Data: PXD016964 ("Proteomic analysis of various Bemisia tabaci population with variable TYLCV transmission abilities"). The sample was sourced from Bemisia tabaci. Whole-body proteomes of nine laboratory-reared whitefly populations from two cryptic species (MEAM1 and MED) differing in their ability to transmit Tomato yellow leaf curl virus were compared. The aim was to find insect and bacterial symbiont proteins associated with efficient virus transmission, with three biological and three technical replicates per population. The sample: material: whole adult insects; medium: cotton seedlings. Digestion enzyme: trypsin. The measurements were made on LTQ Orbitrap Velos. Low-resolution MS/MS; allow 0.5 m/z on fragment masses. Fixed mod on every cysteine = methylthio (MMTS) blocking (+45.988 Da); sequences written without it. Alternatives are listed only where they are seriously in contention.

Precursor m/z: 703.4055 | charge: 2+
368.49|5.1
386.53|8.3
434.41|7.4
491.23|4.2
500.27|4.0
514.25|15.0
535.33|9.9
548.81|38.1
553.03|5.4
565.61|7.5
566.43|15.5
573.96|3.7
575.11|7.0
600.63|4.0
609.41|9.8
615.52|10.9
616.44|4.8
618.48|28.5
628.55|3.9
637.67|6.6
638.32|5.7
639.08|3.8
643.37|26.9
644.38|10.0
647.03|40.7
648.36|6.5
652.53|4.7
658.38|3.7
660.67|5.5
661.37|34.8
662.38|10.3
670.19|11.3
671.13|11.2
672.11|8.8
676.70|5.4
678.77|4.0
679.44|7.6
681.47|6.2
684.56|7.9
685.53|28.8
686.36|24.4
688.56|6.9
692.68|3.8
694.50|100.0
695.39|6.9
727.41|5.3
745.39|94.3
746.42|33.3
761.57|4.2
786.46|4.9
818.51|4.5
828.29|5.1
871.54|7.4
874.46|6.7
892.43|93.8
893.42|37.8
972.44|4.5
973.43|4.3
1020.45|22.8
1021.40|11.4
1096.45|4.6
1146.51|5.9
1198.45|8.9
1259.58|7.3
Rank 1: IGSQKFPLTSSLK
ID confidence: almost certain, 99%
Modified residues: none
Monoisotopic mass: 1404.7977 Da
Matched intensity: 65%
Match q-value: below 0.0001
Protein match: Calcium-transporting ATPase (BEMITA_LOCUS8786, A0A9P0AED8)
Residues: 533-545
Neutral mass: 1404.796 Da
Residues the ladder does not order: S3-Q4
Ion assignments:
368.49|5.1 [unassigned]
386.53|8.3 [unassigned]
434.41|7.4 [unassigned]
491.23|4.2 [unassigned]
500.27|4.0 [unassigned]
514.25|15.0 [b5]
535.33|9.9 [y5]
548.81|38.1 [unassigned]
553.03|5.4 [unassigned]
565.61|7.5 [unassigned]
566.43|15.5 [unassigned]
573.96|3.7 [unassigned]
575.11|7.0 [unassigned]
600.63|4.0 [unassigned]
609.41|9.8 [y11-H2O++]
615.52|10.9 [unassigned]
616.44|4.8 [unassigned]
618.48|28.5 [y11++]
628.55|3.9 [unassigned]
637.67|6.6 [unassigned]
638.32|5.7 [unassigned]
639.08|3.8 [unassigned]
643.37|26.9 [b6-H2O]
644.38|10.0 [b6-H2O iso1]
647.03|40.7 [y12++]
648.36|6.5 [y6]
652.53|4.7 [unassigned]
658.38|3.7 [unassigned]
660.67|5.5 [unassigned]
661.37|34.8 [b6]
662.38|10.3 [b6 iso1]
670.19|11.3 [unassigned]
671.13|11.2 [unassigned]
672.11|8.8 [unassigned]
676.70|5.4 [unassigned]
678.77|4.0 [unassigned]
679.44|7.6 [unassigned]
681.47|6.2 [unassigned]
684.56|7.9 [unassigned]
685.53|28.8 [unassigned]
686.36|24.4 [unassigned]
688.56|6.9 [unassigned]
692.68|3.8 [unassigned]
694.50|100.0 [p-H2O++]
695.39|6.9 [unassigned]
727.41|5.3 [y7-H2O]
745.39|94.3 [y7]
746.42|33.3 [y7 iso1]
761.57|4.2 [unassigned]
786.46|4.9 [unassigned]
818.51|4.5 [unassigned]
828.29|5.1 [unassigned]
871.54|7.4 [b8]
874.46|6.7 [y8-H2O]
892.43|93.8 [y8]
893.42|37.8 [y8 iso1]
972.44|4.5 [b9]
973.43|4.3 [unassigned]
1020.45|22.8 [y9]
1021.40|11.4 [y9 iso1]
1096.45|4.6 [unassigned]
1146.51|5.9 [b11]
1198.45|8.9 [unassigned]
1259.58|7.3 [b12]